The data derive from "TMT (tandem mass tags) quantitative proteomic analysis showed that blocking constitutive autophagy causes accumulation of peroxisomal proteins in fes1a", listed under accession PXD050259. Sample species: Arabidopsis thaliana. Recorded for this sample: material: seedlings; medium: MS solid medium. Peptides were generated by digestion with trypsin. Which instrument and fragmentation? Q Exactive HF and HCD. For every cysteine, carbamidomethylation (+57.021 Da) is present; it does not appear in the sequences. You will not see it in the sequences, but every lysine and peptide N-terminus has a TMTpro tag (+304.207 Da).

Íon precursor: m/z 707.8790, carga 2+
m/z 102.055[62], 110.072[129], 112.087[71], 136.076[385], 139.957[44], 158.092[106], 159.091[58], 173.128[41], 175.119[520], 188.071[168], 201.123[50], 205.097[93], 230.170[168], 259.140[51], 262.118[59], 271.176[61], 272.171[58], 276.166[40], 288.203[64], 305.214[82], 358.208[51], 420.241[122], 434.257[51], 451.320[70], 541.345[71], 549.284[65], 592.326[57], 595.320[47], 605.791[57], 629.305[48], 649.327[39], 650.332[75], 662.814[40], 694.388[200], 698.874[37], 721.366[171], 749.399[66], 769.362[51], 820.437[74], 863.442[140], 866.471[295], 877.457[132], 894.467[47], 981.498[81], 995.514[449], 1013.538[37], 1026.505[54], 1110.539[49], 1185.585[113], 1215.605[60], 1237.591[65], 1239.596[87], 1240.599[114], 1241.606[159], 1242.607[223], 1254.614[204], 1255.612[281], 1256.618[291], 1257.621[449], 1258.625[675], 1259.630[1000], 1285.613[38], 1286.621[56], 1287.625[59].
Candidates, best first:
  DTAEVGYSLR (99%)
Calculated monoisotopic mass: 1413.7424 Da; Matched intensity: 31%; Bond coverage: 8 of 9
Fragment matches:
  175.119 y(1)
  288.203 y(2)
  595.320 y(5)
  694.388 y(6)
  894.467 y(8)
  995.514 y(9)
  420.241 b(1)
  592.326 b(3)
  721.366 b(4)
  820.437 b(5)
  877.457 b(6)
  158.092 y(1)-NH3
  271.176 y(2)-NH3
  358.208 y(3)-NH3
  698.874 precursor-H2O^2
  102.055 immonium E
  112.087 immonium R-NH3
  136.076 immonium Y
  305.214 cleaved tag